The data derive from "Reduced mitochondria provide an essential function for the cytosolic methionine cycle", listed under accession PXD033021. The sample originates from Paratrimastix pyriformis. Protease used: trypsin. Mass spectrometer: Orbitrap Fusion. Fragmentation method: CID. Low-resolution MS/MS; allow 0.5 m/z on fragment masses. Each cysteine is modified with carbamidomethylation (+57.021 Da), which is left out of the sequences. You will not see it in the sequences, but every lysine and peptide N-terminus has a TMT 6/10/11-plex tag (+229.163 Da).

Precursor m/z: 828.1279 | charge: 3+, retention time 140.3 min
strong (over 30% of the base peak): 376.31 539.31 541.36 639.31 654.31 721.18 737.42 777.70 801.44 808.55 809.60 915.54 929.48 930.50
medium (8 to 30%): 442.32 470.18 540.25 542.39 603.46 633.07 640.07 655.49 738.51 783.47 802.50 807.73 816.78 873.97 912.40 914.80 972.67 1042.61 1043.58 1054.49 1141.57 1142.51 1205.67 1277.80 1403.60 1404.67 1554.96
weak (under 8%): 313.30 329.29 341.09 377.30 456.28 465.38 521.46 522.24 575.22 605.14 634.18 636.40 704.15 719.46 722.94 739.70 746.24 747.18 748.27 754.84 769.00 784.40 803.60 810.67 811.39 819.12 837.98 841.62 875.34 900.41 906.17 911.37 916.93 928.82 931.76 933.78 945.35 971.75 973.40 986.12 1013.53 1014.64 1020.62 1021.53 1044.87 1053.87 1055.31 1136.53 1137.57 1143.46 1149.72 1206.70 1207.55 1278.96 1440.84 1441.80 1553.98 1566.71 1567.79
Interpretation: VIVPVAPDQEYIQFDYK (secure)
Mods: only the fixed ones
Elemental formula: C112[13C]8H182N22[15N]2O32
Calculated monoisotopic mass: 2481.3561 Da
Intensity explained: 70%
Cleavages seen: 13 of 16
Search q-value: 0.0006
From protein: CBM20 domain-containing protein (PAPYR_3249, A0ABQ8URA9)
Protein's organism: Paratrimastix pyriformis
Order not shown by the fragments: P4-V5, P7-D8, Q9-E10
Assignments: 329.29 -> b1, 376.31 -> y1, 377.30 -> y1 iso1, 442.32 -> b2, 539.31 -> y2, 540.25 -> y2 iso1, 541.36 -> b3, 542.39 -> b3 iso1, 603.46 -> y7^2, 636.40 -> y3-H2O, 639.31 -> b10^2, 654.31 -> y3, 655.49 -> y3 iso1, 719.46 -> b5-H2O, 721.18 -> b11^2, 737.42 -> b5, 738.51 -> b5 iso1, 777.70 -> b12^2, 783.47 -> y4-H2O, 801.44 -> y4, 802.50 -> y4 iso1, 808.55 -> b6, 809.60 -> b6 iso1, 837.98 -> y11^2, 841.62 -> b13^2, 912.40 -> y5-NH3, 929.48 -> y5, 930.50 -> y5 iso1, 972.67 -> b15^2, 1020.62 -> b8, 1042.61 -> y6, 1043.58 -> y6 iso1, 1054.49 -> b16^2, 1205.67 -> y7, 1206.70 -> y7 iso1, 1277.80 -> b10, 1278.96 -> b10 iso1, 1440.84 -> b11, 1441.80 -> b11 iso1, 1553.98 -> b12